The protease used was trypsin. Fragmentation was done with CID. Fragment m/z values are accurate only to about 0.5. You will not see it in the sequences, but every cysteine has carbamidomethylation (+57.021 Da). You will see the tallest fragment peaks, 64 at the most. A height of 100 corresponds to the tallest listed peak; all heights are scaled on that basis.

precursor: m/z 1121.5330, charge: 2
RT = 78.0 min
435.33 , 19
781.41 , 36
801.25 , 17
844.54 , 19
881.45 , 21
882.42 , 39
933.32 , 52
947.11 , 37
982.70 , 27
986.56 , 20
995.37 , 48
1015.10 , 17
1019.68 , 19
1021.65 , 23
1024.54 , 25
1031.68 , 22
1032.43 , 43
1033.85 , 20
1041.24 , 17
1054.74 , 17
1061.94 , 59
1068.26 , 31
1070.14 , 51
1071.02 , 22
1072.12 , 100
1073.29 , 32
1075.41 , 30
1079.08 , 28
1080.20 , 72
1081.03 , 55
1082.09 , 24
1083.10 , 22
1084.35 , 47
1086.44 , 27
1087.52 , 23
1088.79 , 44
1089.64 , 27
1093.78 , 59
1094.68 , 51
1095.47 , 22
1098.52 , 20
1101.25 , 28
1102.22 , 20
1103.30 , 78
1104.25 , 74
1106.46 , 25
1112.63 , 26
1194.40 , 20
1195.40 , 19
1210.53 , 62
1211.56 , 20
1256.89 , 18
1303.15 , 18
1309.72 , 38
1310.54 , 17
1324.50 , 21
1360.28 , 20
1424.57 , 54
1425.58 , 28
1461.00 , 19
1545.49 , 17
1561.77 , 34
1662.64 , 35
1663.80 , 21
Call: GFFEVTHDVSQLTCADFLR
Probability: 99%
Elemental formula: C100H148N26O31S
Monoisotopic mass: 2241.0525 Da
Explained intensity: 30%
Bonds covered: 11 of 18
Order taken from the database: G1-F2, F3-E4, S10-Q11, C14-D16, F17-R19
Matched peaks: y3 = 435.33 | y6 = 781.41 | y15^2+ = 881.45 | y7 = 882.42 | b8 = 933.32 | y8 = 995.37 | y17^2+ = 1019.68 | b9 = 1032.43 | y9-17 = 1106.46 | precursor-18^2+ = 1112.63 | y10 = 1210.53 | y10 isotope = 1211.56 | y11 = 1309.72 | y11 isotope = 1310.54 | y12 = 1424.57 | y12 isotope = 1425.58 | y13 = 1561.77 | y14 = 1662.64 | y14 isotope = 1663.80